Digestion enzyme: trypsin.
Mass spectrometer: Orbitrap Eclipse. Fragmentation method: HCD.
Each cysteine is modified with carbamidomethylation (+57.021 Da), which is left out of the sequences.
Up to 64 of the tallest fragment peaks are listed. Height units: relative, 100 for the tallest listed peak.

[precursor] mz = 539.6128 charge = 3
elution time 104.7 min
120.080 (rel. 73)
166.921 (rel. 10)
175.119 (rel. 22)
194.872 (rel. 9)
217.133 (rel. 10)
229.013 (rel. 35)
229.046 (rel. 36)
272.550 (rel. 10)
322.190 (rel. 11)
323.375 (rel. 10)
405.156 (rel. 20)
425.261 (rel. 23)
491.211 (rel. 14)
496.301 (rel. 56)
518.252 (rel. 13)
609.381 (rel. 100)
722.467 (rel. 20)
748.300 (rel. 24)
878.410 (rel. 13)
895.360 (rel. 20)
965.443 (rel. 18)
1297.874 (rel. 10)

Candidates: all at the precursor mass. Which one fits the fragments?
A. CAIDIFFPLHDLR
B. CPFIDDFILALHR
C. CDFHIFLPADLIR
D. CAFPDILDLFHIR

B

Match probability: 99%
Annotation: 120.080 imm(F), 175.119 y1, 322.190 int ALH, 405.156 b3, 425.261 y3, 491.211 int FIDD, 496.301 y4, 518.252 b4, 609.381 y5, 722.467 y6, 748.300 b6, 895.360 b7